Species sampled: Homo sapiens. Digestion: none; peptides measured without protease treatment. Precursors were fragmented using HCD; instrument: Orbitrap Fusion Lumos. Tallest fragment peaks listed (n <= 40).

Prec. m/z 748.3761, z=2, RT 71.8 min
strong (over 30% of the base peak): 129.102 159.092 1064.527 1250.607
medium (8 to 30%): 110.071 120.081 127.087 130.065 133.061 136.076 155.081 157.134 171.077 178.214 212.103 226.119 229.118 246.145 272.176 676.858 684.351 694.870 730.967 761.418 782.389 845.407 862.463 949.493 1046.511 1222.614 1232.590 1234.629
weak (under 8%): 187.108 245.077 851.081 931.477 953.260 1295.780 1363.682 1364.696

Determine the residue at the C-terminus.
That is asparagine (N).

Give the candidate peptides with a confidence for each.
1) KLFATEATSDWLN, 99%

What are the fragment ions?
120.081 (Imm-F), 133.061 (y1), 159.092 (Imm-W), 229.118 (y2-NH3), 246.145 (y2), 761.418 (b7), 862.463 (b8), 931.477 (b9-H2O), 949.493 (b9), 1046.511 (b10-H2O), 1064.527 (b10), 1222.614 (a11), 1232.590 (b11-H2O), 1250.607 (b11), 1363.682 (b12), 1364.696 (b12 isotope)